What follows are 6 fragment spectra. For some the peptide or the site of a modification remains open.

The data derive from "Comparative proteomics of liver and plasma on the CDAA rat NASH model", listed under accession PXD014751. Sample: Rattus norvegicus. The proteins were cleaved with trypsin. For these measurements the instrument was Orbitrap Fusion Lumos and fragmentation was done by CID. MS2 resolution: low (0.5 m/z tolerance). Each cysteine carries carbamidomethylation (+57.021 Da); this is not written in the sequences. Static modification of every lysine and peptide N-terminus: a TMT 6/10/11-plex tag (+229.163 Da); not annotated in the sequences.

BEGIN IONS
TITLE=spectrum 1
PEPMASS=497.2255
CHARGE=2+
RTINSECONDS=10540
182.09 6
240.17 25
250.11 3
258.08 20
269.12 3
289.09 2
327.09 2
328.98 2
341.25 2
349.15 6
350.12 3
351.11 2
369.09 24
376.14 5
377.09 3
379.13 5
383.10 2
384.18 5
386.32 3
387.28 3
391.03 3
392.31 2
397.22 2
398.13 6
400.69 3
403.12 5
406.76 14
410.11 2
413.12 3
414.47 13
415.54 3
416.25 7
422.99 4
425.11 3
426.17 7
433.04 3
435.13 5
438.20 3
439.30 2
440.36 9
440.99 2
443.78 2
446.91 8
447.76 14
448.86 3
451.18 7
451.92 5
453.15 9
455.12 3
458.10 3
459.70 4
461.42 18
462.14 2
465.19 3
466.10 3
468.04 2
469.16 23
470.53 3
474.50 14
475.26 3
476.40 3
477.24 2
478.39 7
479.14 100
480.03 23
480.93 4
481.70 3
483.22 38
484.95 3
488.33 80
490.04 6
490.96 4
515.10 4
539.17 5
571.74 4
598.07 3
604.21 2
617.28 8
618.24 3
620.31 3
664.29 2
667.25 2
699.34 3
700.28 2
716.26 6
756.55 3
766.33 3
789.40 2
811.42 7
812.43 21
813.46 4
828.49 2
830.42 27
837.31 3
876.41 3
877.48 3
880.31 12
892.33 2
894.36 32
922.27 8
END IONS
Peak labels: none
Best hit: no reliable match

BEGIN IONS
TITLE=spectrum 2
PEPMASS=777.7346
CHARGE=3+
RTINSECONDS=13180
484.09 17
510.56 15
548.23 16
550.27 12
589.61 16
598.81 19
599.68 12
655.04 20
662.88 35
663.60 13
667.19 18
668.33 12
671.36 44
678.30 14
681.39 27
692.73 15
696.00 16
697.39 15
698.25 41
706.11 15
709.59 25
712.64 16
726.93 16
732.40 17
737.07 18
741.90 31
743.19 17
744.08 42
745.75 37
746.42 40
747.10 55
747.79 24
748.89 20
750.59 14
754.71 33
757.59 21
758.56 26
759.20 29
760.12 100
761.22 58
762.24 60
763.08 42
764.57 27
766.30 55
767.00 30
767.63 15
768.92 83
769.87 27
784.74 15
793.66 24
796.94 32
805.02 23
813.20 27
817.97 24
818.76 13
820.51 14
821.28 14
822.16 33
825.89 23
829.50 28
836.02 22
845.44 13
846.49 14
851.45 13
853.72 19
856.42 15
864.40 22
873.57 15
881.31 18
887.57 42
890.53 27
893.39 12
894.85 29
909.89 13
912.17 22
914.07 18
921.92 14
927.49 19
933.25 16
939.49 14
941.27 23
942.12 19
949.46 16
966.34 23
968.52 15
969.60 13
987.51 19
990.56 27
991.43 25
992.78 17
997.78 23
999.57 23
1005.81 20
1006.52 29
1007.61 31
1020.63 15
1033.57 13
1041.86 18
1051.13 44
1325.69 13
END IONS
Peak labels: none
Best hit: no reliable match

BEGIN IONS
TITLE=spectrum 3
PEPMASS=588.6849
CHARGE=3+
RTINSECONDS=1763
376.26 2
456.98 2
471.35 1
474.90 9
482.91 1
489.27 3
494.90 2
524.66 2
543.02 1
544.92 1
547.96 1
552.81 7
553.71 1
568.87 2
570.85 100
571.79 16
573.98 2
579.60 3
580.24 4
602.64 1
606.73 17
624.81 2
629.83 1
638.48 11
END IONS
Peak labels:
489.27: y2 +IK
579.60: b3 +HLV
638.48: b9^2+
Best hit: HLVDEPQNLIK
Estimated probability: 0.70
Competing matches: another sequence or form (prob. 0.30)

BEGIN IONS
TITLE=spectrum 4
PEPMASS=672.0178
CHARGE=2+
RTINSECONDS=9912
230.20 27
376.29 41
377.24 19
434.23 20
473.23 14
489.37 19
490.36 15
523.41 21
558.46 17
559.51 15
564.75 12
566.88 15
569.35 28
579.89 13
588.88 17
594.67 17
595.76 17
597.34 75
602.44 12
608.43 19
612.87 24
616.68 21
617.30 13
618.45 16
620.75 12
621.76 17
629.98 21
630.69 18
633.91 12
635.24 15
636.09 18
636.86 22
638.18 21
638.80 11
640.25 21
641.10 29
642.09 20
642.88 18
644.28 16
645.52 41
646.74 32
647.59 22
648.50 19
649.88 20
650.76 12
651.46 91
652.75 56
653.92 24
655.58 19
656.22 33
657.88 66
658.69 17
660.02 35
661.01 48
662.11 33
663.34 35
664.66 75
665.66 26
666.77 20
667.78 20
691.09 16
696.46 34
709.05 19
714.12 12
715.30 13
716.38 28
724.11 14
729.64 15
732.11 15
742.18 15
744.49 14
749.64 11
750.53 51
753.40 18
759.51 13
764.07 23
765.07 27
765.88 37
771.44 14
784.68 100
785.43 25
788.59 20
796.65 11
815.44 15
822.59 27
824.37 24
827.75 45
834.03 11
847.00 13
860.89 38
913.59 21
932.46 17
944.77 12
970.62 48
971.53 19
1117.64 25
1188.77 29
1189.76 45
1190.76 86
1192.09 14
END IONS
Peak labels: none
Best hit: no peptide assigned

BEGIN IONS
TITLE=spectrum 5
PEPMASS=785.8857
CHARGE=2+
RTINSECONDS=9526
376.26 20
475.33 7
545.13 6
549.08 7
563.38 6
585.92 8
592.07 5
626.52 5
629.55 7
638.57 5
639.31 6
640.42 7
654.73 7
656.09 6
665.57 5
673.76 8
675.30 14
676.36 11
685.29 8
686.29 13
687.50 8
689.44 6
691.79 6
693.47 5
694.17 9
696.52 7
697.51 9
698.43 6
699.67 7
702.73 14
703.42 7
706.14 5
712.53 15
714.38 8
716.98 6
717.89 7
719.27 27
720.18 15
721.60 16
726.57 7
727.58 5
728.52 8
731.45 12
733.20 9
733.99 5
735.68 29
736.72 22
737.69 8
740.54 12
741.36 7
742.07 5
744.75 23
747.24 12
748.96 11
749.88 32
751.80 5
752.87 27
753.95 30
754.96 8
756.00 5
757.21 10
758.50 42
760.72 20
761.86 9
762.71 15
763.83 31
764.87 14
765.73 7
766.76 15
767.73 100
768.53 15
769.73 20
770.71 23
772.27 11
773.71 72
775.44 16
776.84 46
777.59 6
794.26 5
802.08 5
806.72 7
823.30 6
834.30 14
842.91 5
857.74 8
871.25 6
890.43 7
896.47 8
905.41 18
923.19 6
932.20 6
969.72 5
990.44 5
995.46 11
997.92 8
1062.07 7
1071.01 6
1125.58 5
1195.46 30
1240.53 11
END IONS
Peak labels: none
Best hit: unidentified

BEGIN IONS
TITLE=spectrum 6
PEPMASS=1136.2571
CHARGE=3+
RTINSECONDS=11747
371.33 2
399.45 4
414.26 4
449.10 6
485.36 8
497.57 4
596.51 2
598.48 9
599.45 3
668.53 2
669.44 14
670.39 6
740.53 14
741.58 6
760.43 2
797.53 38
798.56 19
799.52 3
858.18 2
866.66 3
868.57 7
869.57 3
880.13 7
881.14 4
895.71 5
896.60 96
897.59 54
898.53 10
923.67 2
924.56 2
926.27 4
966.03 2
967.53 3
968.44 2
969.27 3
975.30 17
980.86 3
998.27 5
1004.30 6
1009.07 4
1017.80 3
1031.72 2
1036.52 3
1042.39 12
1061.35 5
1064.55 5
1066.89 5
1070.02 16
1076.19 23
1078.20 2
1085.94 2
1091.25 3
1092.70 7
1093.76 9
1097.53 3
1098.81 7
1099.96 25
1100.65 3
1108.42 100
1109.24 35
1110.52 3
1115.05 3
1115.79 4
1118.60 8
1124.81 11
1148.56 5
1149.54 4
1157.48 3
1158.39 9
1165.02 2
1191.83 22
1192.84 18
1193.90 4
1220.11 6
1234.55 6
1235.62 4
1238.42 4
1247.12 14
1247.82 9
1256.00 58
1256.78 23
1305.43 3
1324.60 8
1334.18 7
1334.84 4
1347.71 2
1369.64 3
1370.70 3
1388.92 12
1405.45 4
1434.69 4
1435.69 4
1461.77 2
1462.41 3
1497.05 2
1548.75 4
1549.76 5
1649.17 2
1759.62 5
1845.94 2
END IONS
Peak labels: none
Best hit: unknown